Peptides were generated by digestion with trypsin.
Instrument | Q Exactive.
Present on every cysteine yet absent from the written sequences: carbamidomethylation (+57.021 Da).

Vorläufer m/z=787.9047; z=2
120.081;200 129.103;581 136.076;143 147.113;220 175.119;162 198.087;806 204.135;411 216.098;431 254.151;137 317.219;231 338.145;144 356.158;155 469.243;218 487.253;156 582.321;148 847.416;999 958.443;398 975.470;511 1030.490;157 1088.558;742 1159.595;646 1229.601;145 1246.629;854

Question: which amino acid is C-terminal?
K, that is, lysine.

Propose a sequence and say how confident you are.
GSALSALQGTNEEIGK
How sure: near certain, 99%

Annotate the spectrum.
147.113 y1; 204.135 y2; 317.219 y3; 847.416 y8; 975.470 y9; 1088.558 y10; 1159.595 y11; 1246.629 y12; 216.098 b3; 487.253 b6; 129.103 y1-18; 958.443 y9-17; 1229.601 y12-17; 198.087 b3-18; 469.243 b6-18; 582.321 b7-18

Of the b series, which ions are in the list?
b3 and b6.

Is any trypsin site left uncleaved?
There are none.

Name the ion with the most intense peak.
The annotation at m/z 847.416 is y8, which stands for the last 8 residues (GTNEEIGK), charge 1+.

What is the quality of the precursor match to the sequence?
Calculation gives m/z 787.9047, hence an error of +0.1 ppm.